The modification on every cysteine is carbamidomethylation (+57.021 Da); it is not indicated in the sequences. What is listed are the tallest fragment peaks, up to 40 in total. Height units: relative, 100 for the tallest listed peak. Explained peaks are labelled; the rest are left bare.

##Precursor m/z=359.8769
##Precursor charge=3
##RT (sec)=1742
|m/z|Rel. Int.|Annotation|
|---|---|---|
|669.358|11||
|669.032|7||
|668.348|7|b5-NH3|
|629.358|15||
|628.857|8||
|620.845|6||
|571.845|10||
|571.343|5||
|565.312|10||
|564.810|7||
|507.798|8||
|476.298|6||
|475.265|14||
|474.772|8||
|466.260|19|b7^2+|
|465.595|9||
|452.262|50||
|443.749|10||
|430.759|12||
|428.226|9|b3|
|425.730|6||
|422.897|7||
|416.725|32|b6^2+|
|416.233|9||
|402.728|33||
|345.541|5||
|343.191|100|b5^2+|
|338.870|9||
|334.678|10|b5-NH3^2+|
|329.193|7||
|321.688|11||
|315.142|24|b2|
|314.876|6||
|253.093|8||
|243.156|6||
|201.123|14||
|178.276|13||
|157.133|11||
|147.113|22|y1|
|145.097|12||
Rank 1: [Carbamyl]-RDLTRFVK
Assignment confidence: 85%
Next best: none
Chemical formula: C47H80N16O13 | Calculated mass: 1076.6091 Da | Precursor error: -0.2 ppm | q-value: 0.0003 | Neutral mass: 1076.609 Da | Stretches of unproven order: R1-D2, T4-R5

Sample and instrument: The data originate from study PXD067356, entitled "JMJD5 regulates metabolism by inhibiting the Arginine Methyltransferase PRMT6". Species listed for the study: Homo sapiens and Mus musculus. PAC digest on HILIC beads (KingFisher) with trypsin; nanoLC on 25 cm Aurora C18 column, 70 min gradient; Orbitrap Fusion Lumos, DIA mode (45 windows). Conditions of this sample: genotype: JMJD5 wild type. The sample was digested using trypsin. Instrument and fragmentation method: Orbitrap Fusion Lumos, HCD.